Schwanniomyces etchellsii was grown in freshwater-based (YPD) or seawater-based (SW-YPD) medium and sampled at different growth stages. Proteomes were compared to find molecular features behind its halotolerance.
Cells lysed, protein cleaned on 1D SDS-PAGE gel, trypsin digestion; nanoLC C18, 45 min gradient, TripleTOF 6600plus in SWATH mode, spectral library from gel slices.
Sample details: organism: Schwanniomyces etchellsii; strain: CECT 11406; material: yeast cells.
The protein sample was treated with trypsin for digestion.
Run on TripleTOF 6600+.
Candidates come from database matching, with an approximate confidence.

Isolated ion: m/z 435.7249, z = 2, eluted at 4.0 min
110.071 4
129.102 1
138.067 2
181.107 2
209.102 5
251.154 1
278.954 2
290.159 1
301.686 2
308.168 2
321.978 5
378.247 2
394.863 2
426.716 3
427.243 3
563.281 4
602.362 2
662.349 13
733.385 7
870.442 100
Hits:
#1 HAVSEATR 90%
Calculated monoisotopic mass: 869.4355 Da; Precursor error: -0.3 ppm; Matched intensity: 87%; Precursor neutral mass: 869.435 Da
Annotation: 563.281 y(5); 662.349 y(6); 733.385 y(7); 209.102 b(2); 308.168 b(3); 290.159 b(3)-H2O; 181.107 a(2); 426.716 prec-H2O++; 870.442 prec; 110.071 imm(H)